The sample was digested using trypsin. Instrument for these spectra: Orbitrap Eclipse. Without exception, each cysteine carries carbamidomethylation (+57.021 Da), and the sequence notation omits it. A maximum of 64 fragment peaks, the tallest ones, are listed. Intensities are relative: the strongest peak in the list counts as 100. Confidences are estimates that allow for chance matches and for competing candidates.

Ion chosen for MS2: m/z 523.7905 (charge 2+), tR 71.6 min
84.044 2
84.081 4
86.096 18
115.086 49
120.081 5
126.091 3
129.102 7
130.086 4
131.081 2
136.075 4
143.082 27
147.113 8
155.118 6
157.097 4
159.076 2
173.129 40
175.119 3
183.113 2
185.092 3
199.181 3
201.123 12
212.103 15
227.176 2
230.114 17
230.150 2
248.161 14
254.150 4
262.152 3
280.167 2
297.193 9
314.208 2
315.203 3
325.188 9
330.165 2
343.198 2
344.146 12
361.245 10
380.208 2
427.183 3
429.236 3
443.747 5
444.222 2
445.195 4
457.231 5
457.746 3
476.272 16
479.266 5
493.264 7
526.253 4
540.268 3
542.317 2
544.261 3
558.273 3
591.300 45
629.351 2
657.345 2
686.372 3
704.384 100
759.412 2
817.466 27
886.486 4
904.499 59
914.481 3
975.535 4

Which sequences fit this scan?
AASLLDDLTK
Certainty: 0.99

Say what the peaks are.
84.081 [immonium K-17], 86.096 [immonium L/I], 115.086 [a2], 129.102 [y1-18], 130.086 [y1-17], 131.081 [int(AS-28)], 143.082 [b2], 147.113 [y1], 159.076 [int(AS)], 173.129 [int(SL-28)], 183.113 [int(SL-18)], 199.181 [int(LL-28)], 201.123 [int(SL)], 212.103 [b3-18], 227.176 [int(LL)], 230.114 [b3], 230.150 [y2-18], 248.161 [y2], 314.208 [int(SLL)], 315.203 [a4], 325.188 [b4-18], 330.165 [int(DLT)], 343.198 [b4], 344.146 [int(LDD)], 361.245 [y3], 429.236 [int(SLLD)], 443.747 [y8-18^2], 445.195 [int(DDLT)], 457.231 [int(LLDD)], 476.272 [y4], 479.266 [y9-18^2], 591.300 [y5], 686.372 [y6-18], 704.384 [y6], 817.466 [y7], 886.486 [y8-18], 904.499 [y8], 975.535 [y9]

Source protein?
Uncharacterized protein (KIW84_076871, A0A9D5A003, Pisum sativum), residues 222 to 231.

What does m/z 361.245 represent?
Peak at m/z 361.245, assigned y3: the last 3 residues (LTK), charge 1+.